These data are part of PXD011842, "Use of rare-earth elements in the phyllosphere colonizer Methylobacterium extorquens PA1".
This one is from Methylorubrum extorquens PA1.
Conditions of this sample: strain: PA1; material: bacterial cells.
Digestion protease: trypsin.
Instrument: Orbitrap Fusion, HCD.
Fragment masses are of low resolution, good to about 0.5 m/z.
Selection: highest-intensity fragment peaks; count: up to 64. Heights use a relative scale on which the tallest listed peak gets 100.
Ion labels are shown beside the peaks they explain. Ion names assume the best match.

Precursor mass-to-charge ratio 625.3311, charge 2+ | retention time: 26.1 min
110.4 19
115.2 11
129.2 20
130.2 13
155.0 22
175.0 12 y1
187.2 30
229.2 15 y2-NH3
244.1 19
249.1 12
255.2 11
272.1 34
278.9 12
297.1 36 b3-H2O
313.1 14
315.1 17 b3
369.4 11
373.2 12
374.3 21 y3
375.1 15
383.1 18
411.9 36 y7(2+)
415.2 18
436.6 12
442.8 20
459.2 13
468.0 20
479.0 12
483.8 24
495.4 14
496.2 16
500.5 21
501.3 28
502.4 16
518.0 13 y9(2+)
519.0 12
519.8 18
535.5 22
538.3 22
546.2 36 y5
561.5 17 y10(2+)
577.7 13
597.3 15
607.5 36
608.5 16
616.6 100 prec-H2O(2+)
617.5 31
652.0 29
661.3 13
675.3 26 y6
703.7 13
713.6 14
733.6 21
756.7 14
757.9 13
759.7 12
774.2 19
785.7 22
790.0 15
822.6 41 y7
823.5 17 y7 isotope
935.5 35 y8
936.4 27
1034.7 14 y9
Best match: QSVIFEGDKAR
Probability: 99%
Elemental formula: C54H88N16O18 | Calculated monoisotopic mass: 1248.6463 Da | Precursor error: +1.1 ppm | Intensity explained: 33% | Bonds covered: 8 of 10 | Neutral mass: 1248.648 Da